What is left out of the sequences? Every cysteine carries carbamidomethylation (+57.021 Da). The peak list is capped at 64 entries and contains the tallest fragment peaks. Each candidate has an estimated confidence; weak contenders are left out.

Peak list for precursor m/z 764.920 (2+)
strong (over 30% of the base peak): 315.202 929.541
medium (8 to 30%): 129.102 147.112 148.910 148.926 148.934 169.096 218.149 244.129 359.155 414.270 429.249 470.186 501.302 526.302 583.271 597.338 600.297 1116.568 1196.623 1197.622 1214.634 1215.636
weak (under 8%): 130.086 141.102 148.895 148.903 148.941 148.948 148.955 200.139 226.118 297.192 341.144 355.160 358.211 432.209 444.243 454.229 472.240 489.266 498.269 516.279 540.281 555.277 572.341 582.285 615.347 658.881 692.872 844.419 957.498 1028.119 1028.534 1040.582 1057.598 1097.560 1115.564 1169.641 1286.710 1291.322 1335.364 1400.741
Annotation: y1-H2O at 129.102, y1-NH3 at 130.086, internal PA-CO at 141.102, y1 at 147.112, internal PA at 169.096, y2-H2O at 200.139, y2 at 218.149, b2-H2O at 226.118, b2 at 244.129, y3-H2O at 297.192, y3 at 315.202, b3-H2O at 341.144, internal PFL at 358.211, b3 at 359.155, y4 at 414.270, internal PFLA at 429.249, a4 at 444.243, b4-H2O at 454.229, b4 at 472.240, y5 at 501.302, internal PFLAS at 516.279, y6 at 572.341, b5-H2O at 582.285, b5-NH3 at 583.271, b5 at 600.297, internal PFLASV at 615.347, b7 at 844.419, y9 at 929.541, b8 at 957.498, b9 at 1028.534, y10-NH3 at 1040.582, y10 at 1057.598, b10-H2O at 1097.560, b10 at 1115.564, b10 isotope at 1116.568, b11-H2O at 1196.623, b11-NH3 at 1197.622, b11 at 1214.634, b11 isotope at 1215.636, y13 at 1400.741
Call: KDDLQPFLASVPAK
Estimated probability: 99%
Modified residues: none
Calculated monoisotopic mass: 1527.8297 Da
Backbone bonds with an ion: 12 of 13
Precursor neutral mass: 1527.825 Da

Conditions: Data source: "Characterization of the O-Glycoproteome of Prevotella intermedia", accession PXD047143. The specimen is from Prevotella intermedia ATCC 25611 = DSM 20706. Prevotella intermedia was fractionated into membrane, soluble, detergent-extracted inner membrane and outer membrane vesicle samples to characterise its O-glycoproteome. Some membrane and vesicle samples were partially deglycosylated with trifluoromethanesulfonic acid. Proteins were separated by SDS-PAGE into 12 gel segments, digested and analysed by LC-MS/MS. Conditions of this sample: strain: ATCC 25611. The digest was prepared with trypsin. Spectra from Orbitrap Fusion Lumos.